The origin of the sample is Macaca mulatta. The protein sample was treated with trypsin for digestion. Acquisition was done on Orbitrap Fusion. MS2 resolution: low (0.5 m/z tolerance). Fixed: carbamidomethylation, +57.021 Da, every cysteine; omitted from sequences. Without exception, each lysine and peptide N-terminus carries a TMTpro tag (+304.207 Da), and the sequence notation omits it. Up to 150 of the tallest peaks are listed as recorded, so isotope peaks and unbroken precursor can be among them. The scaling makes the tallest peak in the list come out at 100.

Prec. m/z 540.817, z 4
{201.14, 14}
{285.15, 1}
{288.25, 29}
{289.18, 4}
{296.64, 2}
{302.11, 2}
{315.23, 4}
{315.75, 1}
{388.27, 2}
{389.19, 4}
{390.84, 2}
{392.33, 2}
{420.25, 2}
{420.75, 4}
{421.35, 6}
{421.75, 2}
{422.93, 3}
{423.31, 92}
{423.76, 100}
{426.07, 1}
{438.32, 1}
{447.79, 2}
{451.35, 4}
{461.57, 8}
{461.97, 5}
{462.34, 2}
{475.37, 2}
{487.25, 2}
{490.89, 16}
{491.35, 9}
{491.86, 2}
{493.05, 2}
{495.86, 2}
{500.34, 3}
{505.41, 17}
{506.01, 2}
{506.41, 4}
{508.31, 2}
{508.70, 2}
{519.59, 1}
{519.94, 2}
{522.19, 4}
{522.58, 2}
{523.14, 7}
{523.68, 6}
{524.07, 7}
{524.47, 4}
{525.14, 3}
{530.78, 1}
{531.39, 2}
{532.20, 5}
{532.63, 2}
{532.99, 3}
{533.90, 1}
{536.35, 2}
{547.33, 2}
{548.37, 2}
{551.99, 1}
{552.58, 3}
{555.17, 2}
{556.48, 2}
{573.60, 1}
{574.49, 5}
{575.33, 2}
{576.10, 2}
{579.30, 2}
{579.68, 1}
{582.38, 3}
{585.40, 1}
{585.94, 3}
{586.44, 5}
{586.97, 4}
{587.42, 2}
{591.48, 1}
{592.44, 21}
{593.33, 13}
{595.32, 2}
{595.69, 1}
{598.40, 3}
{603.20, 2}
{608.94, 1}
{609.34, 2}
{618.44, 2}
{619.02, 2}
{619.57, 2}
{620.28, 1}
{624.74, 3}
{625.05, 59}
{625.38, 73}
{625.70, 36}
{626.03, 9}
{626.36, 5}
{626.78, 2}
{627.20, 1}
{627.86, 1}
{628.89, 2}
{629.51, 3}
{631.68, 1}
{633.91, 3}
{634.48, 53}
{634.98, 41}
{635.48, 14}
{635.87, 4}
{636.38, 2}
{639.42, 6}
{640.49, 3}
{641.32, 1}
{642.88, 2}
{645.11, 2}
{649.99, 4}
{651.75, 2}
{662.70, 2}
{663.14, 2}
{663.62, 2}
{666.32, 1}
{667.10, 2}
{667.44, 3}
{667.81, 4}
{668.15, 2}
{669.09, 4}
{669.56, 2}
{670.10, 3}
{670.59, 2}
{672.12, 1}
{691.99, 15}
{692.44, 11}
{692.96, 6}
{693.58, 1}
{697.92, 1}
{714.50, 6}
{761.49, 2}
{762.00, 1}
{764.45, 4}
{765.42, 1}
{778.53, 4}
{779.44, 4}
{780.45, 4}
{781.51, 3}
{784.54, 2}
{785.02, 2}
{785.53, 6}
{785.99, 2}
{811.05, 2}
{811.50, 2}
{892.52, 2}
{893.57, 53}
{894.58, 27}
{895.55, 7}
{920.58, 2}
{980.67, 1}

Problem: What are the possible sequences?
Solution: SISWDPVKVHDIR
Posterior probability: 0.99
Other contenders: -

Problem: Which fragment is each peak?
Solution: y8+++ 423.76; b11+++ 625.38; y8++ 634.48; b5 893.57; y2 288.25; b5 13C 894.58; b3 592.44; b2 505.41; y9++ 691.99; y5 639.42; b4 778.53; y5 13C 640.49; y7++ 585.94; b1 392.33; y10++ 785.02

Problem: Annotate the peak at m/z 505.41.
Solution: At m/z 505.41 the ion is b2, which denotes the first 2 residues (SI), charge 1+.

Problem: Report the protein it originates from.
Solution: Glutathione peroxidase (GPX5, F6Q074), residues 168 to 180 (shared; other genes: 1).